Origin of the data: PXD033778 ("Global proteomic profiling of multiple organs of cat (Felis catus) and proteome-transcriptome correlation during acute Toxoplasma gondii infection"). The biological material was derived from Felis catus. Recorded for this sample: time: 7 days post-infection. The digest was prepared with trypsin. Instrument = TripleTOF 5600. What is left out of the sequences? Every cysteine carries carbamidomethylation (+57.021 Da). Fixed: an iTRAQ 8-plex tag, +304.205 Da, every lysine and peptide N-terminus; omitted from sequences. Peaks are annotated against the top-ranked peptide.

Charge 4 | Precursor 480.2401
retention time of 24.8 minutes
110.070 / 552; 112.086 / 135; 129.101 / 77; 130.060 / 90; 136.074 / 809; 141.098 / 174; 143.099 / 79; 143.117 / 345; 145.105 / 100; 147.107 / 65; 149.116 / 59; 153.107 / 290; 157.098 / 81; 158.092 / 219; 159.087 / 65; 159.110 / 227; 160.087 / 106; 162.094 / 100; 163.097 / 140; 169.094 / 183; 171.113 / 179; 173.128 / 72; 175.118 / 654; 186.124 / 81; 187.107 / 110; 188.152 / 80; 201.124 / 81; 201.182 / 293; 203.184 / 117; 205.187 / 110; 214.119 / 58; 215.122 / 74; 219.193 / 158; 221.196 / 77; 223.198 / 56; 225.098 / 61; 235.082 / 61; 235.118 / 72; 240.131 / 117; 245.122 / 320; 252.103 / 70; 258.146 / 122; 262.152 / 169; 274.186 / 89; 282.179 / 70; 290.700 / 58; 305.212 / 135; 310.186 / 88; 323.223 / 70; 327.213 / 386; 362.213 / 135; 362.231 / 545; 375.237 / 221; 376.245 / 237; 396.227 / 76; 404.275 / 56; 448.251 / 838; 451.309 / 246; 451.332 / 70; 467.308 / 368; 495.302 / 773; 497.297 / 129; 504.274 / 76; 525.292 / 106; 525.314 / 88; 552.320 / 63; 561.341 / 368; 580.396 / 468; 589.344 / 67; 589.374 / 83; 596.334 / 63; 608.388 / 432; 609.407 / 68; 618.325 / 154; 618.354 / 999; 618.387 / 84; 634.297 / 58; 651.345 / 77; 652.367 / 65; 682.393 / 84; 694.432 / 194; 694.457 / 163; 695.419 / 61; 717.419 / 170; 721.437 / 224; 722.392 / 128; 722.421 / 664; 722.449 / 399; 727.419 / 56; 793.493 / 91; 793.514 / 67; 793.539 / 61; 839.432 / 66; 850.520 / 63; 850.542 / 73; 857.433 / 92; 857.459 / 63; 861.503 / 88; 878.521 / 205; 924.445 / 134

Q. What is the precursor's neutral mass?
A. The expression (m/z − 1.00728) × 4 evaluates to 1916.931 Da.

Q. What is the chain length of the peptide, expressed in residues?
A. Residues: 14.

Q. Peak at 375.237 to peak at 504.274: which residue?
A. gap=129.037; residue=glutamate (E); residue mass=129.043

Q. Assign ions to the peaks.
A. 175.118 y1 +R, 274.186 y2 +V, 375.237 y3 +T, 504.274 y4 +E, 651.345 y5 +F, 924.445 y8 +SAD, 362.231 b1 +G, 525.292 b2 +Y, 596.334 b3 +A, 857.433 b5 +FN, 634.297 b9++, 158.092 y1-NH3, 839.432 b5-H2O, 497.297 a2, 110.070 imm H, 112.086 imm R-NH3, 136.074 imm Y, 305.212 cleaved tag

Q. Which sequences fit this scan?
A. GYAFNHSADFETVR (prob. 99%)

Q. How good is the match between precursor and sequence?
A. That is an error of -0.6 ppm, since the calculated m/z is 480.2404.

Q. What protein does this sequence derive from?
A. Actin-related protein 2 (CORO2B, A0ABI7XA77), residues 256 to 269.

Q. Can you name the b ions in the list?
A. b1, b2, b3, b5 and b9.